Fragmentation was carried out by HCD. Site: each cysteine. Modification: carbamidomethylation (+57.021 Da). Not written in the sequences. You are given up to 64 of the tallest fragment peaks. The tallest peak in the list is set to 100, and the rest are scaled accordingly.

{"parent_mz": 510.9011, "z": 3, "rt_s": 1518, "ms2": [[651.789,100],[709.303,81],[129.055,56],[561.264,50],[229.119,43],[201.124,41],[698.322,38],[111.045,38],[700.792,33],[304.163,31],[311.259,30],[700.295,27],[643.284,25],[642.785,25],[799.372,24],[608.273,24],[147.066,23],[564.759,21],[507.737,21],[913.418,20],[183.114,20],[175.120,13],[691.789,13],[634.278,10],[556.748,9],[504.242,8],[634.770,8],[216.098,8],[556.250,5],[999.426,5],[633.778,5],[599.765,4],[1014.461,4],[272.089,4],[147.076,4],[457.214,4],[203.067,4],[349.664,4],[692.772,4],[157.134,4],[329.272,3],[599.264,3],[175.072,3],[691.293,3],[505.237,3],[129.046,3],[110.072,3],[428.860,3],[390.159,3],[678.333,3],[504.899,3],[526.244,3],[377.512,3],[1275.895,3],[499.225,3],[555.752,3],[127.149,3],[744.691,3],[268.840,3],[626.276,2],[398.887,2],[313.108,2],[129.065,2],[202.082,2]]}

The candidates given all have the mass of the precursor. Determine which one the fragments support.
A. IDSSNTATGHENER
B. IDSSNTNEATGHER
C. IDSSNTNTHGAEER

Answer C: IDSSNTNTHGAEER.

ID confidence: 99%
Fragment annotation:
110.072: imm(H)
129.065: internal GA
147.076: internal SS-CO
175.072: internal SS
175.120: y1
201.124: a2
202.082: internal SN
203.067: internal DS
216.098: internal NT
229.119: b2
304.163: y2
349.664: y6 2+
457.214: y8 2+
499.225: y9-NH3 2+
504.242: y4
504.899: parent-H2O 3+
505.237: parent-H2O 3+ M+1
507.737: y9 2+
555.752: y10-H2O 2+
556.250: y10-NH3 2+
561.264: y5
564.759: y10 2+
599.264: y11-H2O 2+
599.765: y11-NH3 2+
608.273: y11 2+
642.785: y12-H2O 2+
643.284: y12-NH3 2+
651.789: y12 2+
698.322: y6
700.295: y13-H2O 2+
700.792: y13-NH3 2+
709.303: y13 2+
799.372: y7
913.418: y8
1014.461: y9